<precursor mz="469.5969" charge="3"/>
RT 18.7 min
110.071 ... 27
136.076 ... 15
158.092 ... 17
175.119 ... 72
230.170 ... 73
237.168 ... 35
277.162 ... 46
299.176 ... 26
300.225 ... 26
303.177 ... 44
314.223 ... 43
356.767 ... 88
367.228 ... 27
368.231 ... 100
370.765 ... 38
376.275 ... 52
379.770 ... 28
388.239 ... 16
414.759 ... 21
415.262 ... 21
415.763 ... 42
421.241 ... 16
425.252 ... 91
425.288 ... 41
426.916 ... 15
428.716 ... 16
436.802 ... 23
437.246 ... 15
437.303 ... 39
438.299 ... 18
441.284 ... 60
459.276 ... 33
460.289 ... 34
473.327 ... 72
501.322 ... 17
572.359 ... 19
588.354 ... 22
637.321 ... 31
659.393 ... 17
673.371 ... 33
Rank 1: (tmt)-SLSAAASQTVSR
Assignment confidence: 70%
Runners-up: (tmt)-SVC(cam)RSIQTAR (10%)
Precursor neutral mass: 1405.769 Da
Assignments under the best match:
110.071 ... 27 "unassigned"
136.076 ... 15 "unassigned"
158.092 ... 17 "y1-NH3"
175.119 ... 72 "y1"
230.170 ... 73 "whole tag"
237.168 ... 35 "unassigned"
277.162 ... 46 "unassigned"
299.176 ... 26 "unassigned"
300.225 ... 26 "unassigned"
303.177 ... 44 "unassigned"
314.223 ... 43 "unassigned"
356.767 ... 88 "unassigned"
367.228 ... 27 "unassigned"
368.231 ... 100 "unassigned"
370.765 ... 38 "unassigned"
376.275 ... 52 "unassigned"
379.770 ... 28 "unassigned"
388.239 ... 16 "unassigned"
414.759 ... 21 "unassigned"
415.262 ... 21 "unassigned"
415.763 ... 42 "unassigned"
421.241 ... 16 "unassigned"
425.252 ... 91 "unassigned"
425.288 ... 41 "unassigned"
426.916 ... 15 "unassigned"
428.716 ... 16 "unassigned"
436.802 ... 23 "unassigned"
437.246 ... 15 "unassigned"
437.303 ... 39 "unassigned"
438.299 ... 18 "unassigned"
441.284 ... 60 "unassigned"
459.276 ... 33 "unassigned"
460.289 ... 34 "unassigned"
473.327 ... 72 "unassigned"
501.322 ... 17 "unassigned"
572.359 ... 19 "unassigned"
588.354 ... 22 "b4"
637.321 ... 31 "unassigned"
659.393 ... 17 "b5"
673.371 ... 33 "unassigned"

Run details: Taxonomy: Oceanidesulfovibrio marinus. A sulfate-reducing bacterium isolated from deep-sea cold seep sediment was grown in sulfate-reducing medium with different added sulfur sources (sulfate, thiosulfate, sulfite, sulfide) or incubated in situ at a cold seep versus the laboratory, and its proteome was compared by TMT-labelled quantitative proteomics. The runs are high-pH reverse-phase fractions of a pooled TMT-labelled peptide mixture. The sample: run type: fraction series; strain: CS1; material: cells. Peptides were produced with trypsin as the protease. Which instrument and fragmentation? Q Exactive Plus and HCD.